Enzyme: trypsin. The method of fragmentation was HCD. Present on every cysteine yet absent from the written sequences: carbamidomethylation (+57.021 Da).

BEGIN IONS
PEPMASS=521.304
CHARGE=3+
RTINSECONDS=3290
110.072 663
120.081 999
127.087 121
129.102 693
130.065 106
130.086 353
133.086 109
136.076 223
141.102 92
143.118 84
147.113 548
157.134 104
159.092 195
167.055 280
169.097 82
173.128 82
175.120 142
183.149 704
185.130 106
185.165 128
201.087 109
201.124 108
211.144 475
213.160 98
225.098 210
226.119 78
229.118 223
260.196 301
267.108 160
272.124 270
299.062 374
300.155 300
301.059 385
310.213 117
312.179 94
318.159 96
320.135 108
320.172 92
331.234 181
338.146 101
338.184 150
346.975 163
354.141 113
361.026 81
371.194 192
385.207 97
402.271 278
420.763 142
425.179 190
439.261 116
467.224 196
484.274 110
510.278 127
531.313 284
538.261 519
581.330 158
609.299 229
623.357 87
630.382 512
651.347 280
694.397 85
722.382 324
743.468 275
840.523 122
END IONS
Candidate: LSHEALAPLVEAALK - near certain, 99%
Mods: none
Formula: C71H120N18O21
Monoisotopic mass: 1560.8875 Da
Matched intensity: 53%
Bond coverage: 13 of 14
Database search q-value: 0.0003
Measured neutral mass: 1560.890 Da
Residues whose order the peaks leave open: L1-S2
Fragment annotation: Imm-H at 110.072; y1-18 at 129.102; y1-17 at 130.086; y1 at 147.113; a2 at 173.128; b2 at 201.124; y2 at 260.196; int EAA at 272.124; int VEA at 300.155; int PLV at 310.213; int HEA-18 at 320.135; b3-18 at 320.172; y3 at 331.234; int HEA at 338.146; b3 at 338.184; int SHE at 354.141; int VEAA at 371.194; int EALA at 385.207; y4 at 402.271; y8^2 at 420.763; int SHEA at 425.179; b4 at 467.224; y5 at 531.313; b5 at 538.261; int PLVEAA at 581.330; y6 at 630.382; b6 at 651.347; b7 at 722.382; y7 at 743.468; y8 at 840.523